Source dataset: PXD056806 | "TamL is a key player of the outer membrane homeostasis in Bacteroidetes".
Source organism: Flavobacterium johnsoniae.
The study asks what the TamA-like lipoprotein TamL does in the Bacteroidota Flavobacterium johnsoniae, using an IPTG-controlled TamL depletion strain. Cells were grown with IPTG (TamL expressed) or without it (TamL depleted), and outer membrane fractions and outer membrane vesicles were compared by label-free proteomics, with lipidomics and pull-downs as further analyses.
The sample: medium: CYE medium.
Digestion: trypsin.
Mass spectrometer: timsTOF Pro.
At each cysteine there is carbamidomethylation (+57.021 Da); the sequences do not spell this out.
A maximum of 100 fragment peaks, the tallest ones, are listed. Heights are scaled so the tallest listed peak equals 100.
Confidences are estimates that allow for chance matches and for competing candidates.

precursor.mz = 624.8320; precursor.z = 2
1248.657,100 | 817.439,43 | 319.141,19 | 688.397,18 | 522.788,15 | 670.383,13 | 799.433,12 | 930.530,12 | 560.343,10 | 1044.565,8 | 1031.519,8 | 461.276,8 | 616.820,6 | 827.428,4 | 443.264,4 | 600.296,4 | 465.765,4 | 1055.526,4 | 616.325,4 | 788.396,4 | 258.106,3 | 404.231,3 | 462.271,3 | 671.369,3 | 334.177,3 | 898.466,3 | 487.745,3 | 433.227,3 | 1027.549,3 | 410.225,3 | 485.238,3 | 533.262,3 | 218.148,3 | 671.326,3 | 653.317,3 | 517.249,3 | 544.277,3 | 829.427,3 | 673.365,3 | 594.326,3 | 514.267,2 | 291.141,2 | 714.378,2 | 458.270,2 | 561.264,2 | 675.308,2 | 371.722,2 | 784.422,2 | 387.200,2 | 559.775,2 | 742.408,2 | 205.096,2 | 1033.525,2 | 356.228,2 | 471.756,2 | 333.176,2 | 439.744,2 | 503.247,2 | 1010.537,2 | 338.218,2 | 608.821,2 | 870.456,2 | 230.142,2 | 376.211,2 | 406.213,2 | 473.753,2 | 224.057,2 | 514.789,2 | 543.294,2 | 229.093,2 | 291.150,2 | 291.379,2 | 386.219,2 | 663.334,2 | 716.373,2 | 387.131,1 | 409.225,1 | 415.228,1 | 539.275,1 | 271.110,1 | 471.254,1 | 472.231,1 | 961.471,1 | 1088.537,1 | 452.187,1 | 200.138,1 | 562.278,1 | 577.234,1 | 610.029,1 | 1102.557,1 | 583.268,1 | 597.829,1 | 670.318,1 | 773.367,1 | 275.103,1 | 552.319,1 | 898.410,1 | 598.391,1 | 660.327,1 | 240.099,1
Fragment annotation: 218.148 -> y2 +AK, 333.176 -> y3 +D, 461.276 -> y4 +K, 560.343 -> y5 +V, 688.397 -> y6 +Q, 817.439 -> y7 +E, 409.225 -> y7^2, 930.530 -> y8 +I, 465.765 -> y8^2, 1044.565 -> y9 +N, 522.788 -> y9^2, 205.096 -> b2 +GF, 319.141 -> b3 +N, 561.264 -> b5 +IE, 788.396 -> b7 +QV, 1031.519 -> b9 +KD, 1102.557 -> b10 +A, 200.138 -> y2-H2O, 443.264 -> y4-H2O, 670.383 -> y6-H2O, 671.369 -> y6-NH3, 799.433 -> y7-H2O, 1027.549 -> y9-NH3, 514.267 -> y9-NH3^2, 671.326 -> b6-H2O, 898.466 -> b8-H2O, 291.141 -> a3, 616.325 -> prec-NH3^2, 1248.657 -> prec, 240.099 -> internal EQ-H2O, 258.106 -> internal EQ, 356.228 -> internal QVK, 471.254 -> internal QVKD, 485.238 -> internal NIEQ
Proposed peptides:
1. GFNIEQVKDAK [99%]
Elemental formula: C55H89N15O18; Intensity explained: 70%; Bond coverage: 9 of 10; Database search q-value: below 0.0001